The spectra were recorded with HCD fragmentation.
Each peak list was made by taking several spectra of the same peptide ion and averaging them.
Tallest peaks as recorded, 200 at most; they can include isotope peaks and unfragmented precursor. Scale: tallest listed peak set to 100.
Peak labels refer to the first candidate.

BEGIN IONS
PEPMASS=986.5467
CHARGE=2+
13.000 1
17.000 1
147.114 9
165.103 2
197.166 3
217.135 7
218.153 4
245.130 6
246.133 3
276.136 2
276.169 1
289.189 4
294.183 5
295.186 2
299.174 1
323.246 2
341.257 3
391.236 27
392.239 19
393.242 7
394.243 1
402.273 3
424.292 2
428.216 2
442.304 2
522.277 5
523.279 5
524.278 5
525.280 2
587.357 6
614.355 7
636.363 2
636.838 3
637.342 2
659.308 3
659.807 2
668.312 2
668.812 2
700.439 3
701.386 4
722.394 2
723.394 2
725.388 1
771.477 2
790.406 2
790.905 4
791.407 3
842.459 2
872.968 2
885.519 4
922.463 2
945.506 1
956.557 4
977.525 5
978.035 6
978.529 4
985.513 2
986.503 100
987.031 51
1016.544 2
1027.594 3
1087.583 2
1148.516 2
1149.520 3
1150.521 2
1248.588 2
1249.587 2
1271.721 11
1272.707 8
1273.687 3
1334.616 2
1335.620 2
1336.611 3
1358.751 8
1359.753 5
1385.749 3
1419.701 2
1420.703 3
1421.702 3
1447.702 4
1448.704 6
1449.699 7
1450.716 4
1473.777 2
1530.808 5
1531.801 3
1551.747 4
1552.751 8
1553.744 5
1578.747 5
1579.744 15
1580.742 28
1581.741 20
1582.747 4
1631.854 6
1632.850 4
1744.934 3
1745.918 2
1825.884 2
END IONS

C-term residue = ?
It is glutamine (Q).

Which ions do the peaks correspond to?
587.357,y6
700.439,y7 +L
771.477,y8 +A
885.519,y9 +N
956.557,y10 +A
1027.594,y11 +A
1271.721,y13 +PF
636.363,y13++
1358.751,y14 +S
1473.777,y15 +D
1530.808,y16 +G
1631.854,y17 +T
1744.934,y18 +L
872.968,y18++
341.257,b3 +KVL
442.304,b4 +T
614.355,b6 +GD
701.386,b7 +S
945.506,b9 +PF
1016.544,b10 +A
1087.583,b11 +A
636.838,b13++ +NA
1385.749,b14 +L
323.246,b3-H2O
424.292,b4-H2O
299.174,int. NAL
637.342,b13++ isotope
1272.707,y13 isotope
1359.753,y14 isotope
1531.801,y16 isotope
1632.850,y17 isotope
1745.918,y18 isotope

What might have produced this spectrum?
KVLTGDSPFAANALGKLAAQ
Confidence in the match: 99%
Also possible: none close

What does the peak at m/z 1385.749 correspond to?
The peak at m/z 1385.749 is b14: the first 14 residues (KVLTGDSPFAANAL), charge 1+.